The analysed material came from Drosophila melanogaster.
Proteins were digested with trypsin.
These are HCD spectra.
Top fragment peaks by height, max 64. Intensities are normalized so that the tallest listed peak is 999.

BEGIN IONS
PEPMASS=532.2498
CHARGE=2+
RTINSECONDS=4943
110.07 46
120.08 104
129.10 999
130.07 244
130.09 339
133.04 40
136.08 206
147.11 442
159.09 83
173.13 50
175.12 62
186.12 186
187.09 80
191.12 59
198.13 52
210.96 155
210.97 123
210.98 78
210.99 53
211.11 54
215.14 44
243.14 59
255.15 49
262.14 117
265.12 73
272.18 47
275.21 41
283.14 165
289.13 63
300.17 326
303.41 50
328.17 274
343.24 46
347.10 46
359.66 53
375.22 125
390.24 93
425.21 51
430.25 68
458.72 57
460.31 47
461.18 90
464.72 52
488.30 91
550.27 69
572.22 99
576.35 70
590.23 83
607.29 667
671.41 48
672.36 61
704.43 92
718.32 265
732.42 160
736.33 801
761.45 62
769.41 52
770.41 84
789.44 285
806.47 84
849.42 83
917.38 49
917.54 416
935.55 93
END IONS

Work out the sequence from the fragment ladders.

At charge 2+, a precursor m/z of 532.2498 gives a neutral mass of 1062.485 Da.

y fragments, read from the C-terminus, starting with one water and one proton (19.018):
y1 147.11: +128.09 = K
y2 262.14: +115.03 = D
y3 390.24: +128.10 = K
y4 550.27: +160.03 = C(+57.02)
y5 607.29: +57.02 = G
y6 736.33: +129.04 = E
y7 849.42: +113.09 = L/I
From the last y ion up to MH+: 214.07 = W with the terminal +27.99

b ions: N-terminus first, starting mass one proton (1.007):
b 328.17: +327.16 = an open gap
b 917.38: +589.21 = an open gap
Delta mass, final b ion to full peptide (MH+ minus water): 128.10 = K

Assigned peptide [+27.9949]-WLEGC[+57.0215]KDK, theoretical mass 1062.480 Da. The masses do not tell L from I, so that choice is not read from the ladders.

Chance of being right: 0.90
Peaks accounted for: y1-H2O at 129.10, y1-NH3 at 130.09, immonium C(cam) at 133.04, y1 at 147.11, immonium W at 159.09, a1 at 187.09, LE-CO internal at 215.14, LE internal at 243.14, y2 at 262.14, C[+57.0215]K internal at 289.13, a2 at 300.17, b2 at 328.17, EGC[+57.0215] internal at 347.10, y6-H2O²⁺ at 359.66, y3 at 390.24, y7²⁺ at 425.21, GC[+57.0215]KD internal at 461.18, y4 at 550.27, y5 at 607.29, y6-H2O at 718.32, y6 at 736.33, y7 at 849.42, b7 at 917.38